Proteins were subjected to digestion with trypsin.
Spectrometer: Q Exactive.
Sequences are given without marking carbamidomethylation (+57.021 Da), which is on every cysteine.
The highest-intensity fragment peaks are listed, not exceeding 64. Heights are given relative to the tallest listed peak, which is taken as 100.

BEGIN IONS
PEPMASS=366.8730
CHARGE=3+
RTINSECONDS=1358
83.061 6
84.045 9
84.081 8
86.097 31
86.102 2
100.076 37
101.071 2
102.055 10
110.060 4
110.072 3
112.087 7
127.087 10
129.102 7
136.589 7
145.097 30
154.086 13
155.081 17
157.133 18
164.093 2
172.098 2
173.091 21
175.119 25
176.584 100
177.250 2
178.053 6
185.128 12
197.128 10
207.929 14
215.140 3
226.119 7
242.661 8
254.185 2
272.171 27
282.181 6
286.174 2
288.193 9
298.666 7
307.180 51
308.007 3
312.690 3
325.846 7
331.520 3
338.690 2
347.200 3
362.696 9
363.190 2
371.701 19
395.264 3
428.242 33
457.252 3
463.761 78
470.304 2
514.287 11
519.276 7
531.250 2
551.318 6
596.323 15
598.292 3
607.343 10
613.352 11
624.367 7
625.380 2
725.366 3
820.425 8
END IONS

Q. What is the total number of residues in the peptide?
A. Peptide length = 10 residues.

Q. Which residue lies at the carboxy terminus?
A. Arginine, R.

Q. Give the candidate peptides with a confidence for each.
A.
1) ATALEPANRR (firm, 99%)

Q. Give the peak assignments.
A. 463.761 [y8++], 307.180 [y5++], 428.242 [y7++], 86.097 [L/I immonium], 145.097 [a2], 175.119 [y1], 173.091 [b2], 371.701 [y6++], 157.133 [internal AL-CO], 155.081 [b2-H2O], 596.323 [y5-NH3], 185.128 [internal AL], 514.287 [y9++], 613.352 [y5], 102.055 [E immonium], 84.045 [E-H2O immonium], 362.696 [y6-H2O++], 298.666 [y5-NH3++], 112.087 [R-NH3 immonium], 226.119 [b3-H2O], 725.366 [y6-NH3], 286.174 [internal TAL], 363.190 [y6-NH3++]

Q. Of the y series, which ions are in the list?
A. y1, y5, y6, y7, y8 and y9.

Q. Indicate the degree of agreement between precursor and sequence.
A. Using the theoretical m/z of 366.8720, one obtains an error of +2.7 ppm.